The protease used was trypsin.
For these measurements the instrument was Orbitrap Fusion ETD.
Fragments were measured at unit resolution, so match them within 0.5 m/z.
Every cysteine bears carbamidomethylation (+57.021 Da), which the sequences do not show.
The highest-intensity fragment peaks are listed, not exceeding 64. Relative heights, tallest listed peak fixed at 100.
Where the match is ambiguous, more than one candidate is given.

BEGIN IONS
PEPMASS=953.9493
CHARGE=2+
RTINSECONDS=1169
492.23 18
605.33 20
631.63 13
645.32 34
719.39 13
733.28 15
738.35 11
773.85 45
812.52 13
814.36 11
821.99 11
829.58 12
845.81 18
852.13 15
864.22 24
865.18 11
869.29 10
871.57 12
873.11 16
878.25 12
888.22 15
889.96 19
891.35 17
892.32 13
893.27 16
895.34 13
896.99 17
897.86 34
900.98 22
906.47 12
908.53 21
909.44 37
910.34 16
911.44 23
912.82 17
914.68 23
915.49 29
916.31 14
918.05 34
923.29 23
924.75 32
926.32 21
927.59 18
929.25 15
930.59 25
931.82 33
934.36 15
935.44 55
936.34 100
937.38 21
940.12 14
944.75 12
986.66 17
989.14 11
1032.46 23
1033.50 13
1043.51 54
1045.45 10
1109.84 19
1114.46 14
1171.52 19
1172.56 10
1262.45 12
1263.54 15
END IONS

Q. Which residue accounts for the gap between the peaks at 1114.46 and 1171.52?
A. The residue mass of glycine (G) is 57.02, which matches the gap of 57.06.

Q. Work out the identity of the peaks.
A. 492.23 is y4, 605.33 is y5, 733.28 is y6, 986.66 is y9, 1043.51 is y10, 1114.46 is y11, 1171.52 is y12, 773.85 is y16^2+, 864.22 is b9, 911.44 is y8-18, 944.75 is precursor-18^2+, 865.18 is b9 M+1, 1172.56 is y12 M+1

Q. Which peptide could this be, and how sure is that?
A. MNDSNSSGAGGPVKITESR
Match confidence: 0.99

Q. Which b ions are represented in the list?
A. b9.

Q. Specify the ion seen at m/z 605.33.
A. That's y5 at m/z 605.33, in other words the last 5 residues (ITESR), charge 1+.